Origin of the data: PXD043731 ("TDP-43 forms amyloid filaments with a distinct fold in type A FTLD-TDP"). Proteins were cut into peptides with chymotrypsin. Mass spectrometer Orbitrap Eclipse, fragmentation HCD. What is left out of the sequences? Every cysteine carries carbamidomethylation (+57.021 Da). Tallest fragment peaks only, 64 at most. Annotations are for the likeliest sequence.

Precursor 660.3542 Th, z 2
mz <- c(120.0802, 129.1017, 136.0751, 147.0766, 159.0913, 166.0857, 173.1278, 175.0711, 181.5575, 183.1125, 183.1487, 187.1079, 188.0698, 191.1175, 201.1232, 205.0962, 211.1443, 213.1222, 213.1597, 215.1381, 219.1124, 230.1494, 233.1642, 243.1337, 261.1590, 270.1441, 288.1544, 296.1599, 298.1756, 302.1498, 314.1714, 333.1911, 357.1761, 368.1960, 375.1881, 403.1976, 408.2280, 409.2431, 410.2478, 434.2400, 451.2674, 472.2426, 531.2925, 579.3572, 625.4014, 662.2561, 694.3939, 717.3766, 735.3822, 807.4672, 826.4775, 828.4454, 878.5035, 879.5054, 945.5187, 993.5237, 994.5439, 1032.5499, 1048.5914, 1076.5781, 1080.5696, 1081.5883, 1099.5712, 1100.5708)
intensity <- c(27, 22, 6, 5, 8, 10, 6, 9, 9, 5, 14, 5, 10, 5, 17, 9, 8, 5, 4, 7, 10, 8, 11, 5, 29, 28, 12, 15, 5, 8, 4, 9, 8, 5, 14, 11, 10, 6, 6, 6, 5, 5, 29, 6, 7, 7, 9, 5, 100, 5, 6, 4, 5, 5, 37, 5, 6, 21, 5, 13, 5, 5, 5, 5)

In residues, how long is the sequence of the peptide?
The peptide is 12 residues long.

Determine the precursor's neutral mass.
Evaluating 2 × (m/z − 1.00728) gives 1318.694 Da.

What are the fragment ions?
735.3822 is y6+ | 945.5187 is y8+ | 531.2925 is internal PGFTK | 270.1441 is b3-H2O+ | 120.0802 is Imm-F | 1032.5499 is y9+ | 201.1232 is internal SL | 375.1881 is b4+ | 183.1487 is internal PI-CO | 288.1544 is b3+ | 403.1976 is internal PGFT | 333.1911 is y2+ | 175.0711 is b2+ | 205.0962 is y1+ | 159.0913 is Imm-W | 230.1494 is internal TK | 302.1498 is internal PGF | 211.1443 is internal PI | 357.1761 is b4-H2O+ | 434.2400 is y3+ | 173.1278 is internal SL-CO | 147.0766 is a2+ | 183.1125 is internal SL-H2O | 472.2426 is b5+ | 298.1756 is internal LSP | 717.3766 is y6-H2O+ | 368.1960 is y6++

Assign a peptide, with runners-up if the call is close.
SSLSPIPGFTKW, probability 99%
Apparently also in the isolation window: LRELISNASDALDKIRY, 3+, precursor 659.70. Ions: 451.2674 is y3+ | 579.3572 is y4+ | 625.4014 is b5+ | 807.4672 is y6+ | 826.4775 is b7+ | 878.5035 is y7+ | 1080.5696 is y9+ | 1099.5712 is b10+